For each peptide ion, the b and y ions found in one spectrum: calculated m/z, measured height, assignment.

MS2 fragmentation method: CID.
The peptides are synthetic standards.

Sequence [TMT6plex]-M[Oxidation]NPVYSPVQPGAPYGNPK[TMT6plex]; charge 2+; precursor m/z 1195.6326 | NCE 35
[
1) (1129.62,100) [y9]
2) (904.51,59) [y6]
3) (1261.64,48) [b9]
4) (1453.80,37) [y12]
5) (937.47,31) [b6]
6) (473.33,29) [y2]
7) (850.43,23) [b5]
8) (1540.83,23) [y13]
9) (1486.76,22) [b12]
10) (1133.59,15) [b8]
11) (644.39,11) [y4]
12) (687.37,11) [b4]
13) (1257.68,10) [y10]
14) (1703.90,9) [y14]
15) (1917.94,7) [b16]
16) (975.55,6) [y7]
17) (1032.57,6) [y8]
18) (491.25,5) [b2]
19) (1900.02,5) [y16]
20) (376.28,2) [y1]
21) (587.37,2) [y3]
22) (588.30,2) [b3]
23) (852.45,2) [y14^2]
24) (1007.53,2) [y17^2]
25) (1415.72,2) [b11]
26) (1746.87,2) [b14]
27) (377.21,1) [b1]
28) (1034.52,1) [b7]
29) (1356.75,1) [y11]
30) (1803.89,1) [b15]
]

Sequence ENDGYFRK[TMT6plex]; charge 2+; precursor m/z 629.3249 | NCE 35
[
1) (450.27,100) [y5^2]
2) (564.80,18) [y7^2]
3) (376.28,8) [y1]
4) (882.37,3) [b7]
5) (441.69,2) [b7^2]
6) (507.78,2) [y6^2]
7) (579.20,2) [b5]
8) (842.51,2) [y4]
9) (359.12,1) [b3]
]

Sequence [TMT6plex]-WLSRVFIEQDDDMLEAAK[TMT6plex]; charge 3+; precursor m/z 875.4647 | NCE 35
[
1) (809.92,100) [b11^2]
2) (752.41,84) [b10^2]
3) (1054.02,64) [b15^2]
4) (932.96,63) [b13^2]
5) (989.50,61) [b14^2]
6) (867.44,56) [b12^2]
7) (647.39,49) [y4]
8) (376.28,46) [y1]
9) (891.52,45) [y6]
10) (518.35,41) [y3]
11) (1089.54,36) [b16^2]
12) (760.48,32) [y5]
13) (1006.54,32) [y7]
14) (1121.57,25) [y8]
15) (1125.06,25) [b17^2]
16) (447.31,22) [y2]
17) (1236.60,22) [y9]
18) (618.80,21) [y9^2]
19) (694.90,20) [b9^2]
20) (630.87,19) [b8^2]
21) (1105.07,16) [y17^2]
22) (1131.69,14) [b7]
23) (616.37,10) [b3]
24) (1018.60,10) [b6]
25) (772.47,9) [b4]
26) (1048.53,9) [y16^2]
27) (509.81,8) [b6^2]
28) (1260.73,8) [b8]
29) (416.25,7) [b1]
30) (1005.01,7) [y15^2]
31) (529.33,6) [b2]
32) (503.78,5) [y7^2]
33) (803.90,5) [y12^2]
34) (1364.66,5) [y10]
35) (386.74,4) [b4^2]
36) (566.35,4) [b7^2]
37) (747.35,4) [y11^2]
38) (1503.82,4) [b10]
39) (446.26,3) [y6^2]
40) (1733.87,3) [b12]
41) (561.29,2) [y8^2]
42) (682.83,2) [y10^2]
43) (926.96,2) [y14^2]
44) (1388.79,2) [b9]
45) (1493.70,2) [y11]
46) (1618.84,2) [b11]
47) (436.27,1) [b5^2]
48) (1753.85,1) [y13]
]

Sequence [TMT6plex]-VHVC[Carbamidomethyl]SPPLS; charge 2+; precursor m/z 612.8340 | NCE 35
[
1) (560.31,100) [b8^2]
2) (812.43,67) [b5]
3) (413.24,65) [y4]
4) (503.77,21) [b7^2]
5) (725.40,19) [b4]
6) (500.27,13) [y5]
7) (565.37,12) [b3]
8) (455.24,10) [b6^2]
9) (316.19,6) [y3]
10) (466.30,5) [b2]
11) (660.30,4) [y6]
12) (406.72,3) [b5^2]
13) (909.48,2) [b6]
14) (329.24,1) [b1]
15) (363.20,1) [b4^2]
16) (759.37,1) [y7]
17) (896.43,1) [y8]
]